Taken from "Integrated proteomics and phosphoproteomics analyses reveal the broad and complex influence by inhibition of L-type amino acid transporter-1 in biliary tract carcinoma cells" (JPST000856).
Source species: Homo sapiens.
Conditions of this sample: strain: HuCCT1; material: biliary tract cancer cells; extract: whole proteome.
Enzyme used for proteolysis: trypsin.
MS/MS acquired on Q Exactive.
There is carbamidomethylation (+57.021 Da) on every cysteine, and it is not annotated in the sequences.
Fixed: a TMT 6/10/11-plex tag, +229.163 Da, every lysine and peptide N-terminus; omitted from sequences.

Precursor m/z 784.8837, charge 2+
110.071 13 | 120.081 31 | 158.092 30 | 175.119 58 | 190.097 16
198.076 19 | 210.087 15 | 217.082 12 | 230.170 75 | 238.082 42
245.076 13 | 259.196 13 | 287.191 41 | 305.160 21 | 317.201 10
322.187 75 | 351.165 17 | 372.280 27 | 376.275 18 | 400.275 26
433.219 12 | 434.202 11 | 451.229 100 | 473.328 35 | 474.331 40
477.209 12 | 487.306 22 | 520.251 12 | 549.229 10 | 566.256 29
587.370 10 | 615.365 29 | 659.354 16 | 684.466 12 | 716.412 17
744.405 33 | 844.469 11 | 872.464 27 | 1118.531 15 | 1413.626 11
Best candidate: GISQEQMN[+0.9840]EFR
Conf.: near certain, 99%
PTMs: deamidation on N8
Formula: C63[13C]4H106N17[15N]O23S
Monoisotopic mass: 1567.7503 Da
Error: +1.6 ppm
Organism: Homo sapiens
Observed mass: 1567.753 Da
Fragment assignments:
y1+	175.119
y2+	322.187
y3+	451.229
y4+	566.256
b1+	287.191
b2+	400.275
b3+	487.306
b4+	615.365
b5+	744.405
b6+	872.464
b8+	1118.531
y1-NH3+	158.092
y2-NH3+	305.160
y3-H2O+	433.219
y3-NH3+	434.202
y4-NH3+	549.229
a1+	259.196
a2+	372.280
a4+	587.370
a5+	716.412
a6+	844.469
internal-N[+0.9840]E-CO	217.082
internal-N[+0.9840]E	245.076
F immonium	120.081
intact tag	230.170